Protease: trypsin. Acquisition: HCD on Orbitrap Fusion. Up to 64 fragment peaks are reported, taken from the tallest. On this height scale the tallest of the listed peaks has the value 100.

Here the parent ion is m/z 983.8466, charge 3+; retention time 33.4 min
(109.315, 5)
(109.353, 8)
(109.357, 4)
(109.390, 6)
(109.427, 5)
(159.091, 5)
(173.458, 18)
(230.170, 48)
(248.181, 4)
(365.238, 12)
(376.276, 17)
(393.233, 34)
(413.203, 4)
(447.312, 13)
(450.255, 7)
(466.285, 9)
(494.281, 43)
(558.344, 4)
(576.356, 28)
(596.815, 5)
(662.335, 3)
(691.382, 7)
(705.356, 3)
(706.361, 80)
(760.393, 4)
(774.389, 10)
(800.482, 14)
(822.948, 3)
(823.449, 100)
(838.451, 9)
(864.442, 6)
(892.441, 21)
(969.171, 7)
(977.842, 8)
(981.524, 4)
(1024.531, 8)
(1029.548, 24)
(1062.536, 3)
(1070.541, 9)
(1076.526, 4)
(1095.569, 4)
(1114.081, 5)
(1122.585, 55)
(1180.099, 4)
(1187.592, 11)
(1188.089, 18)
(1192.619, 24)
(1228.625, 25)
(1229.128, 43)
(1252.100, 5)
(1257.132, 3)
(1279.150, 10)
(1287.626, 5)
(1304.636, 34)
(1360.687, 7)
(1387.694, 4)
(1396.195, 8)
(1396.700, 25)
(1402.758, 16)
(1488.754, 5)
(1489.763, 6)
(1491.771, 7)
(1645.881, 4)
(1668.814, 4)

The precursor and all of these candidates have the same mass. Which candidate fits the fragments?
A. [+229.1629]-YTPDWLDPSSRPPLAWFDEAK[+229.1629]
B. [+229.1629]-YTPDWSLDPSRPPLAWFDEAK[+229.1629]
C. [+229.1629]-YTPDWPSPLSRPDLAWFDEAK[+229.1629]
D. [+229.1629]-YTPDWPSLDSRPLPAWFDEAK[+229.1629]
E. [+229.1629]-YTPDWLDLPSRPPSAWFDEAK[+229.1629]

D. How many b and y ions match? 24 for A, 24 for B, 21 for C, 27 for D and 19 for E.

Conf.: high, 99%
Annotation: 159.091 = immonium W, 230.170 = tag ion, 365.238 = a1, 376.276 = y1, 393.233 = b1, 413.203 = internal-PSLD, 447.312 = y2, 466.285 = a2, 494.281 = b2, 558.344 = y3-H2O, 576.356 = y3, 596.815 = y8²⁺, 691.382 = y4, 706.361 = b4, 774.389 = b11²⁺, 823.449 = y12²⁺, 838.451 = y5, 864.442 = a5, 892.441 = b5, 977.842 = precursor-H2O³⁺, 1024.531 = y6, 1029.548 = y16²⁺, 1076.526 = b7, 1095.569 = y7, 1114.081 = y17-NH3²⁺, 1122.585 = y17²⁺, 1180.099 = y18²⁺, 1187.592 = b18²⁺, 1188.089 = b18²⁺ 13C, 1192.619 = y8, 1228.625 = y19²⁺, 1229.128 = y19²⁺ 13C, 1252.100 = b19²⁺, 1279.150 = y20²⁺, 1287.626 = b20²⁺, 1304.636 = b9, 1402.758 = y10, 1645.881 = y12